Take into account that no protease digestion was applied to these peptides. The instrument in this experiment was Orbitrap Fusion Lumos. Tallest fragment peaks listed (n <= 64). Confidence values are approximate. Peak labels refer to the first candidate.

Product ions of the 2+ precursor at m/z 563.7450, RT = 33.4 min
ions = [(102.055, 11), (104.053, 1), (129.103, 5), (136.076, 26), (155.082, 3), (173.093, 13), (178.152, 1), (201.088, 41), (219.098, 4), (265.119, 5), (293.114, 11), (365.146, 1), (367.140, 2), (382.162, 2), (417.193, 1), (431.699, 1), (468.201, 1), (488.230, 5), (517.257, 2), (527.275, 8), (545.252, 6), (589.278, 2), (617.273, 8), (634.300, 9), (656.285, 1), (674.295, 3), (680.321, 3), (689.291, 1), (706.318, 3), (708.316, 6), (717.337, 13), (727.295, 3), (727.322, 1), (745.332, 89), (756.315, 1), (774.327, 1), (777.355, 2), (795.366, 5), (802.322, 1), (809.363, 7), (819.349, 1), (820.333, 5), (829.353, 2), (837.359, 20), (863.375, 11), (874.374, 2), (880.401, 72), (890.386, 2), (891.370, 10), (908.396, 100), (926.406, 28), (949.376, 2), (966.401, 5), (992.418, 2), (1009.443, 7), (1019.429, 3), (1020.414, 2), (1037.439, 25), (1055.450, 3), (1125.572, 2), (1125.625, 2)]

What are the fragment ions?
- y2 +EA, 219.098
- y3 +Y, 382.162
- y6 +REQ, 795.366
- y7 +M, 926.406
- y8 +E, 1055.450
- b2 +AE, 201.088
- b4 +MR, 488.230
- b5 +E, 617.273
- b6 +Q, 745.332
- b7 +Y, 908.396
- b8 +E, 1037.439
- y6-H2O, 777.355
- b6-H2O, 727.322
- b7-H2O, 890.386
- b7-NH3, 891.370
- b8-H2O, 1019.429
- b8-NH3, 1020.414
- a2, 173.093
- a5, 589.278
- a6, 717.337
- a7, 880.401
- a8, 1009.443
- internal-YE-CO, 265.119
- internal-YE, 293.114
- internal-EMR, 417.193
- internal-MREQ, 545.252
- Imm-E, 102.055
- Imm-M, 104.053
- Imm-Y, 136.076

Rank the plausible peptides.
1. AEMREQYEA (almost certain, 99%)

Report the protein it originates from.
Keratin, type I cytoskeletal 15 (KRT15, P19012), residues 276 to 284 (not unique: other genes encoding it, 1).